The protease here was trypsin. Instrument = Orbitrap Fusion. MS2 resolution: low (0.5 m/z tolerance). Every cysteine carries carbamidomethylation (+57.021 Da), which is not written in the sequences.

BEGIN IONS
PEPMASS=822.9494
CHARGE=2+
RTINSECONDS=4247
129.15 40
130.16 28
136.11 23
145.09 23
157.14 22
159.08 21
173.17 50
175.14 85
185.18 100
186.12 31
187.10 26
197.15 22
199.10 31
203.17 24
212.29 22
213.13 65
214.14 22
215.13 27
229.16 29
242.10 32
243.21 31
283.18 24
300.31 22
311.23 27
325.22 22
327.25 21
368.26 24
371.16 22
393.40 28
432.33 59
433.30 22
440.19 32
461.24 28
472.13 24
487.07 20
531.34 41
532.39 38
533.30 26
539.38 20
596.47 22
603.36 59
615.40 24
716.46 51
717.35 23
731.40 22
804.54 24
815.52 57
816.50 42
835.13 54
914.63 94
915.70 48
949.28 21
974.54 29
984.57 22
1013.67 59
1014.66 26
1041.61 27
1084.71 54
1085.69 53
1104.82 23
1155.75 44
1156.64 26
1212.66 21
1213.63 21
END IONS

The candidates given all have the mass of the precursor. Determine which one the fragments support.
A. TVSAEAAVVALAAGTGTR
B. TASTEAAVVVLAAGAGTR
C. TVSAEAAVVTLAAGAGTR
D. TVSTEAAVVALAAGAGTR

Choice B (TASTEAAVVVLAAGAGTR). How many b and y ions match? 1 for A, 12 for B, 5 for C and 5 for D.

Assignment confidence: confident
Ion assignments:
  145.09 a2
  157.14 y1-H2O
  173.17 b2
  175.14 y1
  242.10 b3-H2O
  461.24 y5
  532.39 y6
  603.36 y7
  716.46 y8
  717.35 y8 M+1
  731.40 b8
  815.52 y9
  914.63 y10
  915.70 y10 M+1
  1013.67 y11
  1014.66 y11 M+1
  1084.71 y12
  1155.75 y13
  1156.64 y13 M+1